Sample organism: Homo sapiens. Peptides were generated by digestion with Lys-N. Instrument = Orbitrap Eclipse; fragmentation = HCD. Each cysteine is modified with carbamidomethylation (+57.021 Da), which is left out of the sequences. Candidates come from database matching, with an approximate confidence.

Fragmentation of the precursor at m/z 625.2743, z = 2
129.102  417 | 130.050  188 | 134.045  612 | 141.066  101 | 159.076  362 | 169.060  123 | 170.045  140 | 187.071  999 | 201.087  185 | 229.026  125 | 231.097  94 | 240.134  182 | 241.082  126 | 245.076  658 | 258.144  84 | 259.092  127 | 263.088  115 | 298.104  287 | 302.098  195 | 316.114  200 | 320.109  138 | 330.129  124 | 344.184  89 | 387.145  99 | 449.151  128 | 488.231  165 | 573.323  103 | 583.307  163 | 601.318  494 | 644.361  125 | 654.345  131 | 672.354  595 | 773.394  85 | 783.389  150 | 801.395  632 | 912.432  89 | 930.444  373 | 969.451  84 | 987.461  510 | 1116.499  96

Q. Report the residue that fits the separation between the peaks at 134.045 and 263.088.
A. The gap is 129.043, which matches glutamate (E), residue mass 129.043.

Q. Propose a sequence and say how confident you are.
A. KETELAEEGED
Confidence: 99%

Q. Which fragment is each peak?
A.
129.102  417 none | 130.050  188 none | 134.045  612 y1 | 141.066  101 none | 159.076  362 int. EG-CO | 169.060  123 int. EG-H2O | 170.045  140 none | 187.071  999 int. EG | 201.087  185 int. AE | 229.026  125 none | 231.097  94 int. ET | 240.134  182 b2-H2O | 241.082  126 int. EE-H2O | 245.076  658 y2-H2O | 258.144  84 b2 | 259.092  127 int. EE | 263.088  115 y2 | 298.104  287 int. EEG-H2O | 302.098  195 y3-H2O | 316.114  200 int. EEG | 320.109  138 y3 | 330.129  124 int. AEE | 344.184  89 none | 387.145  99 none | 449.151  128 y4 | 488.231  165 b4 | 573.323  103 a5 | 583.307  163 b5-H2O | 601.318  494 b5 | 644.361  125 a6 | 654.345  131 b6-H2O | 672.354  595 b6 | 773.394  85 none | 783.389  150 b7-H2O | 801.395  632 b7 | 912.432  89 b8-H2O | 930.444  373 b8 | 969.451  84 b9-H2O | 987.461  510 b9 | 1116.499  96 b10

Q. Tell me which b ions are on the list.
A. b2, b4, b5, b6, b7, b8, b9 and b10.

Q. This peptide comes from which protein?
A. Band 4.1-like protein 2 (EPB41L2, O43491), residues 995 to 1005.

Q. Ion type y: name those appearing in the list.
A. y1, y2, y3 and y4.